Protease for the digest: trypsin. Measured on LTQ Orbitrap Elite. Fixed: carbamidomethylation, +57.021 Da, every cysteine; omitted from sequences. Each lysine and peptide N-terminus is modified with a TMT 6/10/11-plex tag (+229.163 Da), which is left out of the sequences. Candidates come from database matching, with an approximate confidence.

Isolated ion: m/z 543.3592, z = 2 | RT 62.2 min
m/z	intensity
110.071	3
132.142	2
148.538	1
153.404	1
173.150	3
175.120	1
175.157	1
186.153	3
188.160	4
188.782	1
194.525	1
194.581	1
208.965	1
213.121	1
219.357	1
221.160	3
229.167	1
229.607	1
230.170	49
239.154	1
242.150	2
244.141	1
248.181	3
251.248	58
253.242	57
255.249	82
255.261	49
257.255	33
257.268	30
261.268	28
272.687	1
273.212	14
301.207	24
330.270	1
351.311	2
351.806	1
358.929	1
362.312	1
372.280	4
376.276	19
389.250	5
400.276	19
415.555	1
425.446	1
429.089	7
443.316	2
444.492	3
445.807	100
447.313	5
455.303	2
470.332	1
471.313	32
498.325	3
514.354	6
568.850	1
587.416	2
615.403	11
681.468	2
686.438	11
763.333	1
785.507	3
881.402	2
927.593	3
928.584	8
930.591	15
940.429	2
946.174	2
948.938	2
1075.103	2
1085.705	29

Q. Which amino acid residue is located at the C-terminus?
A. K, that is, lysine.

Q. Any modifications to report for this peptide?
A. None to report.

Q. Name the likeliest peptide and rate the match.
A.
  AVAAPAK, probability 95%

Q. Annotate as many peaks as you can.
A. 230.170 (tag ion) | 471.313 (b3) | 1085.705 (precursor) | 301.207 (b1) | 376.276 (y1) | 400.276 (b2) | 273.212 (a1) | 615.403 (y4) | 686.438 (y5) | 447.313 (y2) | 372.280 (a2) | 785.507 (y6) | 443.316 (a3)

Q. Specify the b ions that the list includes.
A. b1, b2 and b3.